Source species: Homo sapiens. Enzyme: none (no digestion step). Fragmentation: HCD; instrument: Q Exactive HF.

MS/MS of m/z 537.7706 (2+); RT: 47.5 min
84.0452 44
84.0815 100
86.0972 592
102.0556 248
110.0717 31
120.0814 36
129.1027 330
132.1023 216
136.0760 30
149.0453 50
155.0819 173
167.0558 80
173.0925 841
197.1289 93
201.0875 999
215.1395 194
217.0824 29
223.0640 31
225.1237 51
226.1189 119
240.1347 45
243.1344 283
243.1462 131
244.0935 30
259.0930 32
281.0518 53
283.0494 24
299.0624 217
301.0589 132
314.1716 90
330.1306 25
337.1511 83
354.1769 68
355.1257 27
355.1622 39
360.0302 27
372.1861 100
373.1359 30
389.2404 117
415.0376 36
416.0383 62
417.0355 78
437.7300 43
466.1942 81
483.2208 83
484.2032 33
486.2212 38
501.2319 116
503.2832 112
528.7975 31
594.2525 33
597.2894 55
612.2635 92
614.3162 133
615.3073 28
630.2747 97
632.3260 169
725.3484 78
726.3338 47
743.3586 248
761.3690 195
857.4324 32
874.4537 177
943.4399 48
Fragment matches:
m/z 84.0452: E-18 immonium
m/z 84.0815: K-17 immonium
m/z 86.0972: L/I immonium
m/z 102.0556: E immonium
m/z 132.1023: y1
m/z 173.0925: a2
m/z 201.0875: b2
m/z 243.1344: y2-18
m/z 243.1462: internal NK
m/z 244.0935: internal EN
m/z 259.0930: internal EE
m/z 314.1716: b3
m/z 355.1257: internal EEN-18
m/z 372.1861: y6-18^2+
m/z 373.1359: internal EEN
m/z 389.2404: y3
m/z 437.7300: y7^2+
m/z 486.2212: internal LEEN
m/z 501.2319: internal EENK
m/z 503.2832: y4
m/z 614.3162: y5-18
m/z 632.3260: y5
m/z 743.3586: y6-18
m/z 761.3690: y6
m/z 857.4324: y7-17
m/z 874.4537: y7
m/z 943.4399: b8
Ranking:
1) AELEENKEL (99%)
Molecular formula: C45H75N11O19; Calculated monoisotopic mass: 1073.5241 Da; Explained intensity: 65%; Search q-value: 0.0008; Protein match: E3 ubiquitin-protein ligase BRE1A (RNF20, Q5VTR2); Neutral mass: 1073.527 Da